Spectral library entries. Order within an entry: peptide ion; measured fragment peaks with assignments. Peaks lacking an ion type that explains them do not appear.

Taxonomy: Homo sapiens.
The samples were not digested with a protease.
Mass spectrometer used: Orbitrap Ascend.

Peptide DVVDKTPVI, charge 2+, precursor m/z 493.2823
```
132.102 8 "y1"
169.133 5 "internal PV-CO"
187.108 100 "a2"
197.129 5 "internal PV"
215.103 14 "b2"
244.129 3 "internal DK"
314.171 2 "b3"
328.223 19 "y3"
343.198 6 "internal VDK"
378.201 2 "b7++"
411.261 2 "y4-H2O"
429.270 7 "y4"
444.246 20 "internal VDKT"
557.292 3 "b5"
557.368 2 "y5"
658.338 16 "b6"
727.399 4 "a7"
753.450 6 "y7-H2O"
755.395 4 "b7"
771.462 50 "y7"
836.455 5 "b8-H2O"
854.462 15 "b8"
```
Reliability: very strong, 99%

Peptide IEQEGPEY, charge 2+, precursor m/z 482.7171
```
136.076 89 "Imm-Y"
182.081 100 "y1"
215.139 15 "a2"
243.134 15 "b2"
284.124 20 "internal EGP"
293.114 34 "y2-H2O"
315.130 11 "internal QEG"
371.193 15 "b3"
390.166 6 "y3-H2O"
408.178 8 "y3"
413.166 9 "internal EGPE"
465.203 8 "y4"
500.234 12 "b4"
539.247 7 "b5-H2O"
540.224 7 "b5-NH3"
557.257 25 "b5"
654.311 6 "b6"
783.352 12 "b7"
```
Reliability: very strong, 99%

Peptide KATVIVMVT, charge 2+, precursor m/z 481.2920
```
120.066 18 "y1"
201.123 18 "y2-H2O"
219.134 22 "y2"
472.781 9 "parent-NH3++"
513.341 15 "b5"
612.407 65 "b6"
725.435 8 "b7-H2O"
743.449 100 "b7"
842.521 20 "b8"
```
Reliability: very strong, 99%

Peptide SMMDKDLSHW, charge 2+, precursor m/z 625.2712
```
110.071 29 "Imm-H"
159.092 20 "Imm-W"
173.129 11 "internal LS-CO"
183.113 6 "internal LS-H2O"
191.085 40 "a2"
201.124 11 "internal LS"
205.098 16 "y1"
219.080 14 "b2"
225.098 5 "internal SH"
229.119 5 "internal DL"
329.150 10 "y5++"
342.156 21 "y2"
429.189 9 "y3"
523.227 13 "b9++"
542.273 10 "y4"
616.266 8 "parent-H2O++"
657.299 9 "y5"
785.395 13 "y6"
900.419 42 "y7"
908.387 20 "b8"
1027.442 19 "b9-H2O"
1031.462 100 "y8"
1045.437 9 "b9"
```
Reliability: very strong, 99%

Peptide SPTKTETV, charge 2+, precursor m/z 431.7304
```
118.086 9 "y1"
157.097 28 "a2"
185.092 13 "b2"
199.108 9 "b4-NH3++"
219.134 17 "y2"
327.204 6 "internal PTK"
332.146 4 "internal TET"
364.184 6 "b7-H2O++"
379.208 15 "y7-H2O++"
460.241 7 "internal TKTE"
515.285 5 "b5"
577.319 12 "y5"
626.312 6 "b6-H2O"
644.326 9 "b6"
658.340 15 "internal PTKTET"
660.358 14 "y6-H2O"
678.367 50 "y6"
727.363 19 "b7-H2O"
745.373 27 "b7"
775.424 100 "y7"
```
Reliability: very strong, 99%

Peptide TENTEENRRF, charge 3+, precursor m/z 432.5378
```
120.081 1 "Imm-F"
188.103 1 "internal NT-CO"
203.103 21 "a2"
213.087 2 "b2-H2O"
216.098 1 "internal NT"
231.098 6 "b2"
322.188 1 "y2"
327.129 1 "b3-H2O"
575.306 3 "y4-NH3"
589.271 3 "y9-NH3++"
592.332 9 "y4"
704.348 5 "y5-NH3"
721.372 5 "y5"
832.406 2 "y6-H2O"
833.391 5 "y6-NH3"
850.416 5 "y6"
933.446 2 "y7-H2O"
951.464 15 "y7"
1048.483 30 "y8-NH3"
1065.508 100 "y8"
1176.532 18 "y9-H2O"
1194.550 50 "y9"
```
Reliability: very strong, 99%